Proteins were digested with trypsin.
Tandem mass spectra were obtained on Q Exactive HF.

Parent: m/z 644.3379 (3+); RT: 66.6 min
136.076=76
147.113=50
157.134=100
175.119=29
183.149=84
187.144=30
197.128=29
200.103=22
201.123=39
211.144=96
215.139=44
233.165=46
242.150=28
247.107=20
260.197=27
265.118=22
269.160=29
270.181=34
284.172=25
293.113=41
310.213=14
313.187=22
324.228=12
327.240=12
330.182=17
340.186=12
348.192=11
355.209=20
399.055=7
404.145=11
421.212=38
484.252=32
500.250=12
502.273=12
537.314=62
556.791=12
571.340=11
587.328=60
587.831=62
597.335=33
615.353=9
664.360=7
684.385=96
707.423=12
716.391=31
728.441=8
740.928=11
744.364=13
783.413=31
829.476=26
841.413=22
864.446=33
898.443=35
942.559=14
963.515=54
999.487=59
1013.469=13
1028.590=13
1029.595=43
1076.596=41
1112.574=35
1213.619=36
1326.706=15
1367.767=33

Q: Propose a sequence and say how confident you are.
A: LAQYELTLTDWIEAHK (firm, 99%)

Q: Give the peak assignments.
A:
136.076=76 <Imm-Y>
147.113=50 <y1>
157.134=100 <a2>
175.119=29 <none>
183.149=84 <none>
187.144=30 <none>
197.128=29 <none>
200.103=22 <none>
201.123=39 <none>
211.144=96 <none>
215.139=44 <none>
233.165=46 <none>
242.150=28 <none>
247.107=20 <none>
260.197=27 <none>
265.118=22 <none>
269.160=29 <none>
270.181=34 <none>
284.172=25 <y2>
293.113=41 <none>
310.213=14 <none>
313.187=22 <b3>
324.228=12 <none>
327.240=12 <none>
330.182=17 <none>
340.186=12 <none>
348.192=11 <none>
355.209=20 <y3>
399.055=7 <none>
404.145=11 <none>
421.212=38 <none>
484.252=32 <y4>
500.250=12 <y8++>
502.273=12 <none>
537.314=62 <none>
556.791=12 <y9++>
571.340=11 <none>
587.328=60 <none>
587.831=62 <none>
597.335=33 <y5>
615.353=9 <none>
664.360=7 <none>
684.385=96 <none>
707.423=12 <none>
716.391=31 <none>
728.441=8 <none>
740.928=11 <none>
744.364=13 <none>
783.413=31 <y6>
829.476=26 <none>
841.413=22 <none>
864.446=33 <none>
898.443=35 <y7>
942.559=14 <none>
963.515=54 <none>
999.487=59 <y8>
1013.469=13 <none>
1028.590=13 <none>
1029.595=43 <none>
1076.596=41 <none>
1112.574=35 <y9>
1213.619=36 <y10>
1326.706=15 <y11>
1367.767=33 <none>

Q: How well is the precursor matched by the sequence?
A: From the calculated m/z, 644.3352, an error of +4.3 ppm follows.

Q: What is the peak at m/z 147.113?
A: The m/z 147.113 peak is y1, meaning the last residue (K), charge 1+.

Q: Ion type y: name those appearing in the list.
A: y1, y2, y3, y4, y5, y6, y7, y8, y9, y10 and y11.